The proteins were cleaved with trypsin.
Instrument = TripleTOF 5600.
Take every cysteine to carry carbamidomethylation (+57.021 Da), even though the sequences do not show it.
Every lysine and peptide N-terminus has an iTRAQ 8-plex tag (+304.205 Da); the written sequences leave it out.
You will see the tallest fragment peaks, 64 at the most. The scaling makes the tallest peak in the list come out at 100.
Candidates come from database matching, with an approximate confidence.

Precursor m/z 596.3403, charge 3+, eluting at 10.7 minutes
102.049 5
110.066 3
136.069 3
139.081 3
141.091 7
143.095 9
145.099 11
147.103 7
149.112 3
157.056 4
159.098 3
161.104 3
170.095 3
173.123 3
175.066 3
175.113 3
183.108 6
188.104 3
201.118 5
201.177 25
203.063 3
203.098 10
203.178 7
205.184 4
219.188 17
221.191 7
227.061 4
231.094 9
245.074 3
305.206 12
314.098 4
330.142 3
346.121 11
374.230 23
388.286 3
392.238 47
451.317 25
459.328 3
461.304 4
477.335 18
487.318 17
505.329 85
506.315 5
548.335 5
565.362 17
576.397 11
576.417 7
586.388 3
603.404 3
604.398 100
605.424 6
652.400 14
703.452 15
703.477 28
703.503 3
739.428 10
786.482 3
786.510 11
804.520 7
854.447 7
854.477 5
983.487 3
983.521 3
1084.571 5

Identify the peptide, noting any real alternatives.
* SLVVTEDSSNK - 99%

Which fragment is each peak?
392.238 → b1
451.317 → y1
477.335 → a2
487.318 → b2-H2O
505.329 → b2
548.335 → y2-NH3
565.362 → y2
576.397 → a3
586.388 → b3-H2O
604.398 → b3
652.400 → y3
703.477 → b4
739.428 → y4
786.510 → b5-H2O
804.520 → b5
854.447 → y5
983.487 → y6

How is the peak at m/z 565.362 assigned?
m/z 565.362: y2, the last 2 residues (NK), charge 1+.